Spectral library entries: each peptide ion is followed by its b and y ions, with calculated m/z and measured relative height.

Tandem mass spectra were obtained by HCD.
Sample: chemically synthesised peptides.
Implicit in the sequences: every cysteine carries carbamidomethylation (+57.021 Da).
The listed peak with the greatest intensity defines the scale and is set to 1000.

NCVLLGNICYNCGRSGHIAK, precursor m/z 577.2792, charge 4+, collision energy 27
{147.113, 14} [y1] {218.150, 49} [y2]
{275.081, 115} [b2] {329.171, 14} [y9+++]
{331.234, 21} [y3] {374.149, 142} [b3]
{413.238, 15} [y8++] {421.540, 19} [y11+++]
{474.884, 73} [y12+++] {487.233, 184} [b4]
{493.253, 37} [y9++] {512.578, 58} [y13+++]
{550.275, 168} [y10++] {550.593, 7} [y14+++]
{569.600, 10} [y15+++] {600.317, 116} [b5]
{607.295, 15} [y16+++] {631.807, 674} [y11++]
{644.989, 10} [y17+++] {657.339, 59} [b6]
{711.822, 1000} [y12++] {768.364, 138} [y13++]
{771.382, 162} [b7] {853.896, 88} [y15++]
{884.466, 35} [b8] {910.438, 39} [y16++]
{966.980, 9} [y17++] {985.500, 8} [y9]
{1099.542, 7} [y10] {1262.606, 4} [y11]

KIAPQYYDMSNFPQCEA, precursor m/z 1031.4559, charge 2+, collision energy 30
{219.098, 20} [y2] {242.186, 22} [b2]
{313.223, 144} [b3] {379.128, 375} [y3]
{507.187, 55} [y4] {538.335, 61} [b5]
{604.240, 1000} [y5] {701.398, 91} [b6]
{729.840, 52} [b12++] {751.308, 157} [y6]
{864.461, 80} [b7] {922.411, 35} [b15++]
{979.488, 70} [b8] {1110.529, 60} [b9]
{1197.561, 42} [b10] {1311.604, 99} [b11]
{1458.672, 156} [b12]

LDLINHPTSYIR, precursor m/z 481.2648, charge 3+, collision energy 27
{175.119, 31} [y1] {229.118, 302} [b2]
{288.203, 9} [y2] {320.177, 2} [y5++]
{342.202, 75} [b3] {353.698, 3} [b6++]
{368.703, 73} [y6++] {437.233, 124} [y7++]
{451.266, 4} [y3] {452.748, 1} [b8++]
{455.286, 4} [b4] {494.254, 321} [y8++]
{538.298, 27} [y4] {550.796, 329} [y9++]
{569.329, 3} [b5] {577.796, 1} [b10++]
{607.338, 1000} [y10++] {634.338, 1} [b11++]
{639.346, 32} [y5] {664.852, 914} [y11++]
{706.388, 9} [b6] {736.399, 384} [y6]
{873.458, 48} [y7] {987.501, 44} [y8]
{1100.585, 3} [y9] {1154.584, 4} [b10]

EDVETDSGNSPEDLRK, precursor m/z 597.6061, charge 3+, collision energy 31
{147.113, 41} [y1] {208.653, 10} [y3++]
{245.077, 361} [b2] {303.214, 47} [y2]
{344.145, 81} [b3] {379.214, 158} [y6++]
{416.298, 180} [y3] {422.730, 83} [y7++]
{473.188, 17} [b4] {479.751, 33} [y8++]
{508.262, 162} [y9++] {531.325, 69} [y4]
{551.778, 445} [y10++] {574.235, 15} [b5]
{609.291, 498} [y11++] {659.815, 1000} [y12++]
{724.337, 656} [y13++] {757.420, 446} [y6]
{773.871, 242} [y14++] {831.384, 71} [y15++]
{844.452, 143} [y7] {958.495, 46} [y8]
{1015.517, 72} [y9] {1102.549, 50} [y10]
{1217.576, 24} [y11]

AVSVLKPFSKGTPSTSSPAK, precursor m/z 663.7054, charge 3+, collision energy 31
{147.113, 232} [y1] {171.113, 652} [b2]
{258.145, 348} [b3] {315.203, 274} [y3]
{357.213, 223} [b4] {387.703, 352} [y8++]
{470.297, 98} [b5] {489.267, 70} [y5]
{557.835, 92} [b11++] {574.301, 126} [y12++]
{590.314, 86} [y6] {608.358, 107} [b12++]
{647.836, 58} [y13++] {677.346, 129} [y7]
{696.362, 949} [y14++] {760.409, 433} [y15++]
{774.399, 996} [y8] {816.951, 291} [y16++]
{866.486, 157} [y17++] {875.447, 154} [y9]
{910.002, 1000} [y18++] {932.468, 447} [y10]
{1060.563, 82} [y11] {1147.595, 81} [y12]
{1391.717, 309} [y14]

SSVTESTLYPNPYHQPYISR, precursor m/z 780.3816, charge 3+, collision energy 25
{175.071, 104} [b2] {175.119, 43} [y1]
{262.151, 31} [y2] {274.140, 95} [b3]
{375.187, 178} [b4] {504.230, 45} [b5]
{532.270, 29} [y8++] {580.796, 123} [y9++]
{635.351, 125} [y5] {637.817, 58} [y10++]
{686.344, 1000} [y11++] {692.310, 34} [b7]
{763.410, 150} [y6] {767.875, 880} [y12++]
{805.394, 33} [b8] {824.418, 353} [y13++]
{874.941, 274} [y14++] {918.457, 812} [y15++]
{982.979, 353} [y16++] {1033.503, 528} [y17++]
{1083.037, 41} [y18++] {1160.585, 86} [y9]
{1371.680, 126} [y11]

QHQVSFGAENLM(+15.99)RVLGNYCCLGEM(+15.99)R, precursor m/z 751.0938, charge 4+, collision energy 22
{175.119, 84} [y1] {266.125, 44} [b2]
{311.155, 122} [y5++] {322.154, 98} [y2]
{391.170, 160} [y6++] {392.690, 53} [b7++]
{428.209, 65} [b8++] {451.197, 142} [y3]
{471.186, 255} [y7++] {492.730, 119} [b9++]
{493.252, 88} [b4] {505.577, 77} [b13+++]
{508.218, 1000} [y4] {549.752, 61} [b10++]
{552.717, 241} [y8++] {576.295, 94} [b15+++]
{595.302, 81} [b16+++] {609.739, 60} [y9++]
{621.302, 501} [y5] {633.316, 81} [b17+++]
{635.293, 57} [y15+++] {638.249, 84} [y10++]
{687.671, 456} [b18+++] {716.322, 95} [y17+++]
{727.352, 122} [b6] {781.333, 774} [y6]
{807.396, 367} [b14++] {855.411, 285} [b8]
{863.938, 406} [b15++] {892.449, 233} [b16++]
{895.894, 149} [y14++] {941.364, 338} [y7]
{949.471, 468} [b17++] {952.436, 125} [y15++]
{984.453, 93} [b9] {1009.457, 103} [y16++]
{1031.002, 221} [b18++] {1275.491, 96} [y10]

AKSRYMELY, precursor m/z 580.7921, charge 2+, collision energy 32
{182.081, 407} [y1] {200.139, 42} [b2]
{295.165, 151} [y2] {369.192, 46} [b6++]
{433.713, 207} [b7++] {443.272, 53} [b4]
{490.255, 147} [b8++] {545.273, 22} [y8++]
{606.336, 49} [b5] {737.376, 145} [b6]
{866.419, 1000} [b7] {874.413, 26} [y6]
{961.445, 386} [y7] {979.503, 270} [b8]